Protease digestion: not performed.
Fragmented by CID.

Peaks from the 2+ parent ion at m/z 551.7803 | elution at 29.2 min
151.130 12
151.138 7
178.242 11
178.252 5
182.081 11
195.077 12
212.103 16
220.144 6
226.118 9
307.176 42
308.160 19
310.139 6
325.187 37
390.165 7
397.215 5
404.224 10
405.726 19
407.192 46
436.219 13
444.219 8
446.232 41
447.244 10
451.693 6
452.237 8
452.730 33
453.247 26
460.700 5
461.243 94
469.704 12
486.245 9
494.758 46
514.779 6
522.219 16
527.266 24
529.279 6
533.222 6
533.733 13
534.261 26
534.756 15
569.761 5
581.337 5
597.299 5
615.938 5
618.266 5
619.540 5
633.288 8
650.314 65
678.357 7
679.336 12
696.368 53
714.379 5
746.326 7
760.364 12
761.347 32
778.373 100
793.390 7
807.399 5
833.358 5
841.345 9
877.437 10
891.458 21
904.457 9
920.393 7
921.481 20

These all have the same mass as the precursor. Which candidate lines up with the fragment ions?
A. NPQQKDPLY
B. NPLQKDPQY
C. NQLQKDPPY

Candidate B: NPLQKDPQY. Totals of matched b and y ions: 7 for A, 17 for B and 4 for C.

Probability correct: 0.99
Matched peaks: y6 at 778.373, b8²⁺ at 461.243, y5 at 650.314, b6 at 696.368, y8²⁺ at 494.758, y3 at 407.192, b3-H2O at 307.176, y7²⁺ at 446.232, b3 at 325.187, b8-NH3²⁺ at 452.730, y6-NH3 at 761.347, b4 at 453.247, y7 at 891.458, b8 at 921.481, b3-NH3 at 308.160, y4 at 522.219, b2 at 212.103, b4-NH3 at 436.219, y6-H2O at 760.364, b2-NH3 at 195.077, b6-NH3 at 679.336, y1 at 182.081, b8-NH3 at 904.457, internal PQ at 226.118, y8-NH3²⁺ at 486.245, b8-H2O²⁺ at 452.237, y5-NH3 at 633.288, y3-NH3 at 390.165, b6-H2O at 678.357, y2 at 310.139, b5 at 581.337, b7²⁺ at 397.215
Probable co-eluting peptide: YPGYHQSSY (2+), giving b5 at 618.266, b6 at 746.326, b7 at 833.358, y7 at 841.345, b8 at 920.393